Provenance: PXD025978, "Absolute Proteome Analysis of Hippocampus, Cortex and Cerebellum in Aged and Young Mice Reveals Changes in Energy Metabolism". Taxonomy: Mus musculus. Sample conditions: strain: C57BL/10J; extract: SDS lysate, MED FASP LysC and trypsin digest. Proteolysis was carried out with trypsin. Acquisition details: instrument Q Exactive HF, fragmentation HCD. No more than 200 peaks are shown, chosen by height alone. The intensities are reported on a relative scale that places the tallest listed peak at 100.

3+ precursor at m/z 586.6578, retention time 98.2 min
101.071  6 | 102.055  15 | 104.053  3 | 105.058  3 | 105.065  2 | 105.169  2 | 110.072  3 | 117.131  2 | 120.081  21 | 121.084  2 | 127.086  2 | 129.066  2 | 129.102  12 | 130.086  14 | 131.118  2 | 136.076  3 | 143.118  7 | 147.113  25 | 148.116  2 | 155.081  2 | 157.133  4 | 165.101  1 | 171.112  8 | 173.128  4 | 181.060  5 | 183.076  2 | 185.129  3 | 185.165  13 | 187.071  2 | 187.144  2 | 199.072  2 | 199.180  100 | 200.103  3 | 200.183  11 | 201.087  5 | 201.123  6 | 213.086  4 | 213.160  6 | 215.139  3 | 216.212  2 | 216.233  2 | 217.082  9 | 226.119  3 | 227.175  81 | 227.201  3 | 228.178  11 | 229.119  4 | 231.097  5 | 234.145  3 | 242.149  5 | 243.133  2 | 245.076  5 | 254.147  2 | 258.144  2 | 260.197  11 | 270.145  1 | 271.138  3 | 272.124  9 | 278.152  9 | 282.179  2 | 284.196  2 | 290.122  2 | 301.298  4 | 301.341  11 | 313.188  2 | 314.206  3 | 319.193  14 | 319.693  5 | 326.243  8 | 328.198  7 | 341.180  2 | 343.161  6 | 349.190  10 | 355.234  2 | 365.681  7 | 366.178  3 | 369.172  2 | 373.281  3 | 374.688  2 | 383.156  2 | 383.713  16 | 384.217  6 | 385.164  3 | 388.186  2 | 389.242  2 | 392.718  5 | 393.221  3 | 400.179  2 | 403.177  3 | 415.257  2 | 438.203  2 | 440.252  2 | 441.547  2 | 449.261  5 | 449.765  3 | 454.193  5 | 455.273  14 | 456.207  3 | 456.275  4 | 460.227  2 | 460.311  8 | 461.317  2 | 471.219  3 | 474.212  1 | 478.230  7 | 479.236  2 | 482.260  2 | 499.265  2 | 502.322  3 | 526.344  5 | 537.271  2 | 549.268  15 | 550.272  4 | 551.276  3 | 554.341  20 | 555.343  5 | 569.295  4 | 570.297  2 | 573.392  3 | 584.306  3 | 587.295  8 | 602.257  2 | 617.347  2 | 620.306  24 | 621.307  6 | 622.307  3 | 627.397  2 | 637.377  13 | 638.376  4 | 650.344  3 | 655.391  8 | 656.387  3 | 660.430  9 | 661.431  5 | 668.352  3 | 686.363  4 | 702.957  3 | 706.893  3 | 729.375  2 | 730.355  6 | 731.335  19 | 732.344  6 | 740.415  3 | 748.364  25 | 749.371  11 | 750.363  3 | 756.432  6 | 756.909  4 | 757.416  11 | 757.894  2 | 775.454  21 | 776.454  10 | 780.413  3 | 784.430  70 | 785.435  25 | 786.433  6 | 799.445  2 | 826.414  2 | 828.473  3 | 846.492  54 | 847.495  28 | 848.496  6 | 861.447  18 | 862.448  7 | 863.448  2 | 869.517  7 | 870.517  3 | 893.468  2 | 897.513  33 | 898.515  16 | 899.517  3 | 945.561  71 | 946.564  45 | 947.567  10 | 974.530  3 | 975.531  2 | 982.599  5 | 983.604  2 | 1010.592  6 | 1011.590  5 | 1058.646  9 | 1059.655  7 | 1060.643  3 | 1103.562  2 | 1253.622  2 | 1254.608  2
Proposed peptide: RVAGAVTELIQAAEAMK
Posterior probability: 99%
PTMs: none
Error: +0.6 ppm
Bond coverage: 12 of 16
Source protein: Talin-2 (Tln2, Q71LX4)
Protein positions: 2187-2203
What each peak is: 784.43: b8; 897.51: b9; 147.11: y1; 785.44: b8 13C; 748.36: y7; 620.31: y6; 120.08: b2-NH3²⁺; 554.34: b6; 731.34: y7-NH3; 861.45: y8; 383.71: b8-H2O²⁺; 898.52: b9 13C; 102.06: imm. E; 549.27: y5; 319.19: b7-H2O²⁺; 455.27: b5; 130.09: y1-NH3; 637.38: b7-H2O; 129.10: y1-H2O; 749.37: y7 13C; 349.19: y3; 272.12: int(AAE); 278.15: y2; 655.39: b7; 869.52: a9; 365.68: y7-H2O²⁺; 862.45: y8 13C; 328.20: b7²⁺; 478.23: y4; 384.22: b8-H2O²⁺ 13C; 732.34: y7-NH3 13C; 101.07: imm. Q; 730.36: y7-H2O; 1010.59: b10; 756.43: a8; 621.31: y6 13C; 786.43: b8 13C2; 343.16: int(AAEA); 449.26: b9²⁺; 982.60: a10; 392.72: b8²⁺; 319.69: b7-H2O²⁺ 13C; 526.34: a6; 1011.59: b10 13C; 555.34: b6 13C; 638.38: b7-H2O 13C; 550.27: y5 13C; 456.28: b5 13C; 393.22: b8²⁺ 13C; 622.31: y6 13C2; 899.52: b9 13C2; 449.77: b9²⁺ 13C; 271.14: int(QAA); 974.53: y9; 870.52: a9 13C; 104.05: imm. M; 200.10: int(AGA); 460.23: y4-H2O; 627.40: a7; 863.45: y8 13C2; 983.60: a10 13C; 400.18: int(QAAE); 313.19: int(IQA); 479.24: y4 13C; 148.12: y1 13C; 975.53: y9 13C; 355.23: int(LIQ); 440.25: b9-H2O²⁺; 374.69: y7²⁺
Likely also present: ILVADSLSLLK, charge 2, m/z 586.37; its peaks: 227.18: b2; 260.20: y2; 326.24: b3; 373.28: y3; 460.31: y4; 573.39: y5; 660.43: y6; 775.45: y7; 846.49: y8; 945.56: y9; 1058.65: y10